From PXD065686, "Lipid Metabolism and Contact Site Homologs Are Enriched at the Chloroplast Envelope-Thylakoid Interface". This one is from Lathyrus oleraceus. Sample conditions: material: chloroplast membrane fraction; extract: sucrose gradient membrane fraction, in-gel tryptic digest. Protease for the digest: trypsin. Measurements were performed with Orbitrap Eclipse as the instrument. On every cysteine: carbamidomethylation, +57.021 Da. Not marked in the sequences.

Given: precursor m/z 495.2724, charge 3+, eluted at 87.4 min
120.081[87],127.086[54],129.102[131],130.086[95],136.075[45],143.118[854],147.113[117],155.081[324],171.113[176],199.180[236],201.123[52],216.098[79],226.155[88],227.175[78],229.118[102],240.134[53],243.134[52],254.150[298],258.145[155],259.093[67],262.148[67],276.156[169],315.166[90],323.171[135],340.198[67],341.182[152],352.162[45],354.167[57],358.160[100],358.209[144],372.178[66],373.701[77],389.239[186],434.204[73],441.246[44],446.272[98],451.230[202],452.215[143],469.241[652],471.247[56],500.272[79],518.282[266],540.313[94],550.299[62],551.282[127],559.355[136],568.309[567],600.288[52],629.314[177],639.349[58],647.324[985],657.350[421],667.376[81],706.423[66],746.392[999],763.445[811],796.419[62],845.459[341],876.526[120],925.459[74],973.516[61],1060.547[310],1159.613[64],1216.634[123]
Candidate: AVPGVSQVVEEIEK (confident, 99%)
Modifications: none
Elemental formula: C65H110N16O23
Bond coverage: 12 of 13
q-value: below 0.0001
Order not shown by the fragments: A1-V2
Fragment assignments:
120.081[87] (unassigned),127.086[54] (internal PG-CO),129.102[131] (y1-H2O),130.086[95] (y1-NH3),136.075[45] (unassigned),143.118[854] (a2),147.113[117] (y1),155.081[324] (internal PG),171.113[176] (b2),199.180[236] (unassigned),201.123[52] (internal VE-CO),216.098[79] (internal SQ),226.155[88] (unassigned),227.175[78] (unassigned),229.118[102] (internal VE),240.134[53] (unassigned),243.134[52] (internal EI),254.150[298] (internal VPG),258.145[155] (y2-H2O),259.093[67] (internal EE),262.148[67] (unassigned),276.156[169] (y2),315.166[90] (internal VSQ),323.171[135] (unassigned),340.198[67] (unassigned),341.182[152] (internal PGVS),352.162[45] (unassigned),354.167[57] (internal EEI-H2O),358.160[100] (internal VEE),358.209[144] (unassigned),372.178[66] (internal EEI),373.701[77] (y6++),389.239[186] (y3),434.204[73] (unassigned),441.246[44] (unassigned),446.272[98] (unassigned),451.230[202] (unassigned),452.215[143] (unassigned),469.241[652] (internal PGVSQ),471.247[56] (internal VEEI),500.272[79] (y4-H2O),518.282[266] (y4),540.313[94] (unassigned),550.299[62] (unassigned),551.282[127] (unassigned),559.355[136] (unassigned),568.309[567] (internal PGVSQV),600.288[52] (unassigned),629.314[177] (y5-H2O),639.349[58] (b7),647.324[985] (y5),657.350[421] (y12++),667.376[81] (unassigned),706.423[66] (unassigned),746.392[999] (y6),763.445[811] (unassigned),796.419[62] (unassigned),845.459[341] (y7),876.526[120] (unassigned),925.459[74] (unassigned),973.516[61] (y8),1060.547[310] (y9),1159.613[64] (y10),1216.634[123] (y11)
Probable co-eluting peptide: LLGFLALSR/2 at m/z 495.31, with 227.18 = b2; 262.15 = y2; 446.27 = y4; 559.36 = y5; 706.42 = y6; 763.45 = y7; 876.53 = y8